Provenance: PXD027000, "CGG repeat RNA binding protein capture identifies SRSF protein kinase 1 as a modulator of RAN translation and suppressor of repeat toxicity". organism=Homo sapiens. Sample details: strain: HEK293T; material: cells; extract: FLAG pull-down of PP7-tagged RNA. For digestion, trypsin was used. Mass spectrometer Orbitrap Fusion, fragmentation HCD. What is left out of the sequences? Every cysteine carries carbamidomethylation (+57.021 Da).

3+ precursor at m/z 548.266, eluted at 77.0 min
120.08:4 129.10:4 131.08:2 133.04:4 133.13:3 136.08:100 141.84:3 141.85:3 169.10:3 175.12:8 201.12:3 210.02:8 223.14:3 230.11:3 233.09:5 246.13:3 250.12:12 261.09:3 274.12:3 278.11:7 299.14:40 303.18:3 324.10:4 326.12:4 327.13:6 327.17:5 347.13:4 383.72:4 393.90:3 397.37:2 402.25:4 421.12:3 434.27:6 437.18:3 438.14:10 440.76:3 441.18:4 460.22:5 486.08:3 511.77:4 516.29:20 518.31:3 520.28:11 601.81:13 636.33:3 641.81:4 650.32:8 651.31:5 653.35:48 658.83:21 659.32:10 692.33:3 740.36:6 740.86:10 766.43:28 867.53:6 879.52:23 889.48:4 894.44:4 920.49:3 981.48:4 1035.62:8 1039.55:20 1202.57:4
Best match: YYNYCLIHNVQR, 0.99
Elemental formula: C74H107N21O20S; Protein match: Peptidyl-prolyl cis-trans isomerase-like 4 (PPIL4, Q8WUA2); Species: Homo sapiens; Observed mass: 1641.776 Da; Order not shown by the fragments: none
Fragment matches: imm(C(cam)) (133.04) | imm(Y) (136.08) | y1 (175.12) | internal-CL-CO (246.13) | internal-YN-CO (250.12) | internal-CL (274.12) | internal-YN (278.11) | a2 (299.14) | y2 (303.18) | b2 (327.13) | y5++ (327.17) | y6++ (383.72) | y3 (402.25) | internal-YCL (437.18) | internal-NYC (438.14) | b3 (441.18) | y8-NH3++ (511.77) | y4 (516.29) | y8++ (520.28) | y9++ (601.81) | y5-NH3 (636.33) | y10-NH3++ (650.32) | y5 (653.35) | y10++ (658.83) | y11++ (740.36) | y11++ iso1 (740.86) | y6 (766.43) | y7 (879.52) | y8 (1039.55)